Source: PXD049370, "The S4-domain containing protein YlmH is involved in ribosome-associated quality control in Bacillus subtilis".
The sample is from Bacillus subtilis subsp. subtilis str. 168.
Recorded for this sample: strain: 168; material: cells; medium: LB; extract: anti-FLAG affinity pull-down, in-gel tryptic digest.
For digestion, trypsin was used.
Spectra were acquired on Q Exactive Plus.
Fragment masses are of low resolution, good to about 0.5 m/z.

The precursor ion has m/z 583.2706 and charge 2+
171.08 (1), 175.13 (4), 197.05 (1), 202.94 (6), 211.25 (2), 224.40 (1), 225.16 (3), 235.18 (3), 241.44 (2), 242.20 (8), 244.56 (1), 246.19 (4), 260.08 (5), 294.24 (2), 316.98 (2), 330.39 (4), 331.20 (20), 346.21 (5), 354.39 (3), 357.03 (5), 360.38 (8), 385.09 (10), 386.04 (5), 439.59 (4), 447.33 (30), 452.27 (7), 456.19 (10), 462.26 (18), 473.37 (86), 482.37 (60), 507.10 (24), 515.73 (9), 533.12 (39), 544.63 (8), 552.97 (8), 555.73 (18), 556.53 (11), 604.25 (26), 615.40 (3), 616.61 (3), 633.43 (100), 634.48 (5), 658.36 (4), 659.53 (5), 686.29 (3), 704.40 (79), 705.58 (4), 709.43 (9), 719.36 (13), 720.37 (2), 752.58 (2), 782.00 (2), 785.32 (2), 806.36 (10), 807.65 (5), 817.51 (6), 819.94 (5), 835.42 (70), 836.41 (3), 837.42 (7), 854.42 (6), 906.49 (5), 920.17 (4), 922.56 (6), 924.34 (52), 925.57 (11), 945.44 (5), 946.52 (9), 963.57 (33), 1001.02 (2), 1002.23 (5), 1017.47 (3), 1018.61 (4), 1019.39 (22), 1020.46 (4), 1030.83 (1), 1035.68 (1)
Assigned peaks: 175.13 is a2, 246.19 is y2, 331.20 is b3, 360.38 is y3, 447.33 is y4, 462.26 is b4, 473.37 is y9-H2O^2+, 482.37 is y9^2+, 533.12 is b5, 604.25 is b6, 615.40 is y6-H2O, 633.43 is y6, 634.48 is y6 M+1, 686.29 is y7-H2O, 704.40 is y7, 705.58 is y7 M+1, 719.36 is b7, 720.37 is b7 M+1, 806.36 is b8, 817.51 is y8-H2O, 835.42 is y8, 836.41 is y8 M+1, 945.44 is y9-H2O, 946.52 is y9-NH3, 963.57 is y9, 1019.39 is b10, 1020.46 is b10 M+1
Possible sequences: {"AMQMAADSNVK": 0.99}
Molecular formula: C46H80N14O17S2
Bond coverage: 9 of 10
Protein match: Putative methyl-accepting chemotaxis protein YoaH (yoaH, C0SP89)
Position in protein: 289-299
Taxon: Bacillus subtilis
Neutral mass: 1164.527 Da
Order taken from the database: A1-M2